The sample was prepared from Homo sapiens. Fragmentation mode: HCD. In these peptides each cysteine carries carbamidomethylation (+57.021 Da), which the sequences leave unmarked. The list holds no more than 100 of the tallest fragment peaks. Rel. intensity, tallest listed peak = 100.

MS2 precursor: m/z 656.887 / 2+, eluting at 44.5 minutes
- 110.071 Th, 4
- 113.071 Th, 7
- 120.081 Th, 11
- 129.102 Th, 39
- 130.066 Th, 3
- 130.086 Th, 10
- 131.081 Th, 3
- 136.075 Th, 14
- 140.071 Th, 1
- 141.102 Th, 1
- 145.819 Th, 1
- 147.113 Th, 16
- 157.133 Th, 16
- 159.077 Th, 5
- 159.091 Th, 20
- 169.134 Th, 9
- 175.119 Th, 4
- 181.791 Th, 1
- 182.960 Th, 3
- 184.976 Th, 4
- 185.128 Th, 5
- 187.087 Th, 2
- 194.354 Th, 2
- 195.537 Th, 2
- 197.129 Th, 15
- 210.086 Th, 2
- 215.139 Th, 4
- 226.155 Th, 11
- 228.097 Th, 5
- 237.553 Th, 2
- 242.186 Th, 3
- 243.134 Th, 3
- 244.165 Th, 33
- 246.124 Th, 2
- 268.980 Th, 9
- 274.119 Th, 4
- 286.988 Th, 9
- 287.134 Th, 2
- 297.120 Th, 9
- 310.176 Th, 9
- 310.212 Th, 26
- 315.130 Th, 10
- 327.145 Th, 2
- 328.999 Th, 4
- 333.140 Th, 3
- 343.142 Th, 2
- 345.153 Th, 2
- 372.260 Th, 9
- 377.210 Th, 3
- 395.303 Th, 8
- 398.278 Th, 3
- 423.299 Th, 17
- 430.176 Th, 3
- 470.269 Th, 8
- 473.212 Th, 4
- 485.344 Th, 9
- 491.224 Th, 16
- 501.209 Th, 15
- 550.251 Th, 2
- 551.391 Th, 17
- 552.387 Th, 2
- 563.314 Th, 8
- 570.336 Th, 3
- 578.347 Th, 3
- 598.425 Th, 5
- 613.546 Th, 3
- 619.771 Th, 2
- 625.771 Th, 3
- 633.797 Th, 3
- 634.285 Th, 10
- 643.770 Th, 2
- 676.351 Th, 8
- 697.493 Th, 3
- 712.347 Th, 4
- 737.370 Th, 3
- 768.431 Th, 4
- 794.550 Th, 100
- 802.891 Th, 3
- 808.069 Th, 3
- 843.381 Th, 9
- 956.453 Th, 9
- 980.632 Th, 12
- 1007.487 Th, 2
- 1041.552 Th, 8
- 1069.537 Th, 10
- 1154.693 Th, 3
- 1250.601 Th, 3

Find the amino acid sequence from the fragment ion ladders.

Charge 2+ and m/z 656.887 put the neutral mass of the precursor at 1311.759 Da.

y ladder (C-terminus first), start = water + proton (19.018):
y1 147.113: +128.095 = K
y2 244.165: +97.052 = P
y3 372.260: +128.095 = K
y4 485.344: +113.084 = L/I
y5 598.425: +113.081 = L/I
y6 697.493: +99.068 = V
y7 794.550: +97.057 = P
y8 980.632: +186.082 = W
y10 1154.693: +174.061 = possibly S + S
Delta mass, final y ion to intact peptide (MH+): 158.07 = a gap (could be A + S, or G + T, in either order)

b-ion series, N-terminus onward, starting at 1.007 (a proton):
b2 159.077: +158.070 = a gap (could be A + S, or G + T, in either order)
b4 333.140: +174.063 = possibly S + S

Sequence with mass gaps: <gap 158.070><gap 174.063>WPVLLKPK. L stands for leucine or isoleucine, which have the same mass.

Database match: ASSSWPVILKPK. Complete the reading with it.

Gap 158.070 -> AS (158.069)
Gap 174.063 -> SS (174.064)
The peptide's calculated mass is 1311.755 Da.

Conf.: 99%
Fragment assignments: 147.113 y1+; 244.165 y2+; 372.260 y3+; 485.344 y4+; 598.425 y5+; 697.493 y6+; 794.550 y7+; 980.632 y8+; 1154.693 y10+; 159.077 b2+; 333.140 b4+; 129.102 y1-H2O+; 130.086 y1-NH3+; 226.155 y2-H2O+; 228.097 b3-H2O+; 315.130 b4-H2O+; 501.209 b5-H2O+; 131.081 a2+; 310.212 internal PVI; 423.299 internal PVIL; 551.391 internal PVILK; 159.091 immonium W